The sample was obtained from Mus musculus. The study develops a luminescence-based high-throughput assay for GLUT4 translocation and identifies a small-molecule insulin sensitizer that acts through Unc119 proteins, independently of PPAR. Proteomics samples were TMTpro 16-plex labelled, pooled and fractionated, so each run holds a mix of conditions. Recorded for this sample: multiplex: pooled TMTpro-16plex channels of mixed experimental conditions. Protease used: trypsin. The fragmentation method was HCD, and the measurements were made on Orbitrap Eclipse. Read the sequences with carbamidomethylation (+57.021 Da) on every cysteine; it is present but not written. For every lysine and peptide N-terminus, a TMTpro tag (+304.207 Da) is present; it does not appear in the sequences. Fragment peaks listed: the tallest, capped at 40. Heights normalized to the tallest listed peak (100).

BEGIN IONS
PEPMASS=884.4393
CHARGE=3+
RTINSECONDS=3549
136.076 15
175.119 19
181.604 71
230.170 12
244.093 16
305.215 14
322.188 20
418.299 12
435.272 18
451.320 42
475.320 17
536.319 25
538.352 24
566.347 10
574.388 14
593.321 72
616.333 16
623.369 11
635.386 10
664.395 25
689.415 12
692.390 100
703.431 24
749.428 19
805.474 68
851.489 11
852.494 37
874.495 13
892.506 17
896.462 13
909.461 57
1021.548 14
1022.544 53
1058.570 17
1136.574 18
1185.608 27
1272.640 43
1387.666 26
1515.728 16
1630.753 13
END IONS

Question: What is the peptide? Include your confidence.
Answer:
1) SSNVLSEDQDSYLCNVTLFR - 99%

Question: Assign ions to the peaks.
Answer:
* 175.12 = y1
* 322.19 = y2
* 435.27 = y3
* 536.32 = y4
* 635.39 = y5
* 749.43 = y6
* 909.46 = y7
* 1022.54 = y8
* 1185.61 = y9
* 1272.64 = y10
* 1387.67 = y11
* 1515.73 = y12
* 1630.75 = y13
* 593.32 = b3
* 692.39 = b4
* 805.47 = b5
* 892.51 = b6
* 1021.55 = b7
* 1136.57 = b8
* 874.50 = b6-H2O
* 664.40 = a4
* 244.09 = internal-DQ
* 136.08 = immonium Y
* 305.22 = whole tag

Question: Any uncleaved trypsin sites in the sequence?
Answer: None present.

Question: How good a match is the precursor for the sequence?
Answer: We calculate m/z 884.4363, so the error is +3.4 ppm.

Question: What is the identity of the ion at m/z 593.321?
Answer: The peak at m/z 593.321 is the ion b3, which here means the first 3 residues (SSN), charge 1+.

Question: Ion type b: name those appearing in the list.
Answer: b3, b4, b5, b6, b7 and b8.